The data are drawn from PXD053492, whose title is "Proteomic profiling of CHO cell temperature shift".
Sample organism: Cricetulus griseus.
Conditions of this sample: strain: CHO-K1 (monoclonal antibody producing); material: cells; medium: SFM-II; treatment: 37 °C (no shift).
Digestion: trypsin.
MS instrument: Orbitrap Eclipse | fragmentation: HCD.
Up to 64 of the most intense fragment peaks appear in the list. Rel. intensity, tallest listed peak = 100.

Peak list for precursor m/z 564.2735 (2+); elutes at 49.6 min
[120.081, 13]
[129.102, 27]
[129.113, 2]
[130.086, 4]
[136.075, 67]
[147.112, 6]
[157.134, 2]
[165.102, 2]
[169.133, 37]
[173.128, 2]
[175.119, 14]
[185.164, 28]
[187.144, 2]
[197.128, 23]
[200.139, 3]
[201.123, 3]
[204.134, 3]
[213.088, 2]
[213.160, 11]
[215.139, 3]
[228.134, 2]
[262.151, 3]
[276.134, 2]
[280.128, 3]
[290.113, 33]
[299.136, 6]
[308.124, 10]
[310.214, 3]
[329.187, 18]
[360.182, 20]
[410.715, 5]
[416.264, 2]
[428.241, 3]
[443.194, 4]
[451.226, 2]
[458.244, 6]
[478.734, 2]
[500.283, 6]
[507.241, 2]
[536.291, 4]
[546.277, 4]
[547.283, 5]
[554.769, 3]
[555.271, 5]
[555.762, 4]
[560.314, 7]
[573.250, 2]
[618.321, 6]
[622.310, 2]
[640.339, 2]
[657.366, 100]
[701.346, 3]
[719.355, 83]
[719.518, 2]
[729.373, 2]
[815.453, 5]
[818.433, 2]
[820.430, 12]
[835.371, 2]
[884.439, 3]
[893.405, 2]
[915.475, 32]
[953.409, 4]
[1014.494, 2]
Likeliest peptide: GSYYPGSGIAR, 99%
Calculated mass: 1126.5407 Da | Precursor mass error: -7.3 ppm | Bonds covered: 5 of 10 | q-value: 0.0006 | Neutral mass: 1126.532 Da | Order not fixed by the main ion series: G1-Y3, G6-S7, G8-A10
Labelled peaks: immonium R = 129.113, immonium Y = 136.075, y1 = 175.119, a3 = 280.128, b3-H2O = 290.113, internal-PGSG = 299.136, b3 = 308.124, y7^2 = 329.187, y8^2 = 410.715, y4 = 416.264, p-H2O^2 = 555.271, p-NH3^2 = 555.762, y6 = 560.314, y7-NH3 = 640.339, y7 = 657.366, y8 = 820.430